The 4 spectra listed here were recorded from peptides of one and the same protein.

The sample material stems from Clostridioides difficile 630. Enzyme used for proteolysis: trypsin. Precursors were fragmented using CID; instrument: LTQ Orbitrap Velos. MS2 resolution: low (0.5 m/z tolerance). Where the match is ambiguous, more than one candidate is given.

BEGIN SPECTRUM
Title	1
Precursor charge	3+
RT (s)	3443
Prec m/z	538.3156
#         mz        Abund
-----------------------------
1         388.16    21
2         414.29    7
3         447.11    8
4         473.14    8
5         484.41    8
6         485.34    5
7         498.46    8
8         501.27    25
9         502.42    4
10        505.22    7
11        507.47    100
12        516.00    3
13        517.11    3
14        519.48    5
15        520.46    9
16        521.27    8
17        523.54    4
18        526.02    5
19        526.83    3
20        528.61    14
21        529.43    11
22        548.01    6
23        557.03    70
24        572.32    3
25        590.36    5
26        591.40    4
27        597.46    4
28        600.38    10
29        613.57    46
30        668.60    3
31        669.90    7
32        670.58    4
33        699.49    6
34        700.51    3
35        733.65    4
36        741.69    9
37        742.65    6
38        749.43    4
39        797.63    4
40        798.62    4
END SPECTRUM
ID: [Gln->pyro-Glu]-QYLLVGEKPVKVEK
Confidence in the match: 99%
Other contenders: none
Marked peaks:
- 699.49: y6
- 507.47: y9 2+ +GEK
- 557.03: y10 2+ +V
- 613.57: y11 2+ +L
- 388.16: b3 +[Gln->pyro-Glu]-QYL
- 501.27: b4 +L
- 600.38: b5 +V
- 502.42: b4 iso1
- 700.51: y6 iso1

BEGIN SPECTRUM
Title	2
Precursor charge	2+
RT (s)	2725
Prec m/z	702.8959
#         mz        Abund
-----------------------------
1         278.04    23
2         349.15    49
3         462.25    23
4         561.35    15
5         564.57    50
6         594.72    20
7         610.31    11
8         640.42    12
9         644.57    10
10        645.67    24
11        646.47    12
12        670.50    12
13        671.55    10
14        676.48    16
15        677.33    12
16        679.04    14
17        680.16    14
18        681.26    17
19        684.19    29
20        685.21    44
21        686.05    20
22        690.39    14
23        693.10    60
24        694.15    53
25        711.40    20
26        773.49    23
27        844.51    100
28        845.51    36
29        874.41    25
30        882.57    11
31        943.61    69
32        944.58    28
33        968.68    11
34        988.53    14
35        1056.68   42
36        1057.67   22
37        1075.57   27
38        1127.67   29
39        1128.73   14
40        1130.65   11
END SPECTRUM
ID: NYALVAQQELKK
Confidence in the match: 99%
Other contenders: none
Marked peaks:
- 773.49: y6
- 844.51: y7 +A
- 943.61: y8 +V
- 1056.68: y9 +L
- 1127.67: y10 +A
- 564.57: y10 2+
- 278.04: b2 +NY
- 349.15: b3 +A
- 462.25: b4 +L
- 561.35: b5 +V
- 1130.65: b10
- 845.51: y7 iso1
- 944.58: y8 iso1
- 1057.67: y9 iso1
- 1128.73: y10 iso1

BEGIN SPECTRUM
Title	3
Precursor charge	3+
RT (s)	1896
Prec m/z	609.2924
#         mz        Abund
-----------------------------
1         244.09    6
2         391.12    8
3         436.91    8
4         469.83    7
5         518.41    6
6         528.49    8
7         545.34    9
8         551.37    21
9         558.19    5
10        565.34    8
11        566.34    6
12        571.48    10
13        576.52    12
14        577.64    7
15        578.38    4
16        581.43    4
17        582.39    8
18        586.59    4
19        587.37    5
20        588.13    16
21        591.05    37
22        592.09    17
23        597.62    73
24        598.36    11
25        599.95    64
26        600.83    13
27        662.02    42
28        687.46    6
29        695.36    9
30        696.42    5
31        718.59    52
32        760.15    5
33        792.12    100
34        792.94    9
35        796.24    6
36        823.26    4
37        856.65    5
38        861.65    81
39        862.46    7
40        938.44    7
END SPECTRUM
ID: NEM[Oxidation]IESAYGKEGSVPAK
Confidence in the match: 99%
Other contenders: none
Marked peaks:
- 558.19: y6
- 687.46: y7 +E
- 436.91: y9 2+ +GK
- 518.41: y10 2+ +Y
- 597.62: y12 2+ +SA
- 662.02: y13 2+ +E
- 718.59: y14 2+ +I
- 792.12: y15 2+ +M[Oxidation]
- 528.49: y15 3+
- 856.65: y16 2+ +E
- 571.48: y16 3+
- 244.09: b2 +NE
- 391.12: b3 +M[Oxidation]

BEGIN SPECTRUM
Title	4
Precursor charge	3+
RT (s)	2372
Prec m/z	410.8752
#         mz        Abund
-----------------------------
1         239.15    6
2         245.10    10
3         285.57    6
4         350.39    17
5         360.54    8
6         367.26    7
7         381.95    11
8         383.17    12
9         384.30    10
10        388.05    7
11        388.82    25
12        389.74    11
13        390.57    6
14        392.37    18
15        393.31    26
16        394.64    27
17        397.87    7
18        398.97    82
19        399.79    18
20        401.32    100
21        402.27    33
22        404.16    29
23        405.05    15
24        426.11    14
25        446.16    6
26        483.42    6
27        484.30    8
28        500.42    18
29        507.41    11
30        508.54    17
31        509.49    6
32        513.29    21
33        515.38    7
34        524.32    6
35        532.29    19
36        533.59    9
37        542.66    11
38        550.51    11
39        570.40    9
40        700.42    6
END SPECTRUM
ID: HVFEGESNIAK
Confidence in the match: 99%
Other contenders: none
Marked peaks:
- 532.29: y5
- 513.29: b4
- 570.40: b5 +G
- 285.57: b5 2+
- 350.39: b6 2+ +E
- 507.41: b9 2+ +SNI
- 542.66: b10 2+ +A
- 700.42: y7-H2O

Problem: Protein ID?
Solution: ABC-type transport system, oligopeptide-family solute-binding protein (appA, Q183A6).

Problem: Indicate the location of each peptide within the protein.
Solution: QYLLVGEKPVKVEK (134-147), HVFEGESNIAK (177-187), NEMIESAYGKEGSVPAK (306-322), NYALVAQQELKK (374-385).

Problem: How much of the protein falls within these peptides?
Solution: 10% coverage, from 54 of 519 residues.